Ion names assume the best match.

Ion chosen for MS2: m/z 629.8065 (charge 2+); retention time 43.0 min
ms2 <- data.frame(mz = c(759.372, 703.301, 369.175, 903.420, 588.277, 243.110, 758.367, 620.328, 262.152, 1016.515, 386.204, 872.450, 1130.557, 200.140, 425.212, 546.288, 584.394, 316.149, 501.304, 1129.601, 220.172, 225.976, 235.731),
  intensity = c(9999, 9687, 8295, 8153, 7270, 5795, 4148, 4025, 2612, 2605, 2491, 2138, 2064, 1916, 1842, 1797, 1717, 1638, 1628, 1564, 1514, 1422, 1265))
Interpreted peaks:
- 262.152: y2 +SR
- 425.212: y3 +Y
- 588.277: y4 +Y
- 703.301: y5 +D
- 903.420: y6 +K[Lactyl]
- 1016.515: y7 +L
- 1130.557: y8 +N
- 243.110: b3 +GAN
- 316.149: int. K[Lactyl]D
Proposed sequence: GANLK[Lactyl]DYYSR - 75%
Measured neutral mass: 1257.598 Da

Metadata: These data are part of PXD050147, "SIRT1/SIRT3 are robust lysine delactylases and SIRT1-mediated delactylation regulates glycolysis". This sample is of Homo sapiens origin. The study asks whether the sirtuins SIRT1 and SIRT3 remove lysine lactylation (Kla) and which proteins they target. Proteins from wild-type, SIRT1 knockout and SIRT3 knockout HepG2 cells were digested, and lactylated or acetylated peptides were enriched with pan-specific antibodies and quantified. Experimental condition: strain: HepG2; material: cells; health: hepatoblastoma; genotype: SIRT1 knockout; extract: lysine lactylation peptide enrichment (pan anti-Kla). Proteins were subjected to digestion with trypsin. Spectra were recorded on Q Exactive HF using HCD fragmentation.